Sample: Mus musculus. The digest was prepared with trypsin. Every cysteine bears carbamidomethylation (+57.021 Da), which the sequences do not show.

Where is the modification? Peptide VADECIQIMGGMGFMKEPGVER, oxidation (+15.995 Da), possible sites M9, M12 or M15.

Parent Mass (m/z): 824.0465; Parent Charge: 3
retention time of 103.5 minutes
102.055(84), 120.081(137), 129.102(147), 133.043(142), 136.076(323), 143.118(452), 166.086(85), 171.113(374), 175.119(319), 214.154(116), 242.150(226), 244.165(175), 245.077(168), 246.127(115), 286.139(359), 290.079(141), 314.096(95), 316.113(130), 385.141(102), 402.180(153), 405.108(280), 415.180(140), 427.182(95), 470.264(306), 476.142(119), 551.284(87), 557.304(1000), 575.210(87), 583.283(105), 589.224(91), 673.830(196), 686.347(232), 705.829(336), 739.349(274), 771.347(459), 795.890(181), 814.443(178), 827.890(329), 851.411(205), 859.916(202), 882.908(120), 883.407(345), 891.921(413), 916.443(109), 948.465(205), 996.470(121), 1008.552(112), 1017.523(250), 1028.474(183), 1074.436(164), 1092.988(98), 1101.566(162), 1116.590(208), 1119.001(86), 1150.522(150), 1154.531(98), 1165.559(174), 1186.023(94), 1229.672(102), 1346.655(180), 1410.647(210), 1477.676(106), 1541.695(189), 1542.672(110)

When tested against y10^2 at 583.283 and y10 at 1165.559, the placement at M15 holds and the placement at M12 does not. y13^2 at 705.829, y10 at 1165.559 and y13 at 1410.647 can be matched with the modification on M15, but not with it on M9. The peptide is VADECIQIMGGMGFM[Oxidation]KEPGVER, with the modification on M15.

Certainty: 99%
Fragment annotation: 557.304 y5, 771.347 y14^2, 143.118 a2, 891.921 y16^2, 171.113 b2, 286.139 b3, 883.407 y16-NH3^2, 705.829 y13^2, 827.890 y15^2, 175.119 y1, 405.108 DEC internal, 739.349 y14-CH4SO^2, 686.347 y6, 242.150 IQ internal, 1410.647 y13, 948.465 y17^2, 859.916 y16-CH4SO^2, 673.830 y13-CH4SO^2, 1541.695 y14, 1028.474 y18^2, 795.890 y15-CH4SO^2, 1346.655 y13-CH4SO, 814.443 y7, 1165.559 y10, 245.077 DE internal, 1101.566 y10-CH4SO, 402.180 CIQ internal, 1150.522 y20^2, 133.043 immonium C(cam), 290.079 EC internal, 415.180 b4, 120.081 immonium F, 316.113 ADE internal, 882.908 y16-H2O^2, 476.142 ADEC internal, 214.154 IQ-CO internal, 583.283 y10^2, 1092.988 y19^2, 1186.023 y21^2, 551.284 y10-CH4SO^2, 575.210 b5, 102.055 immonium E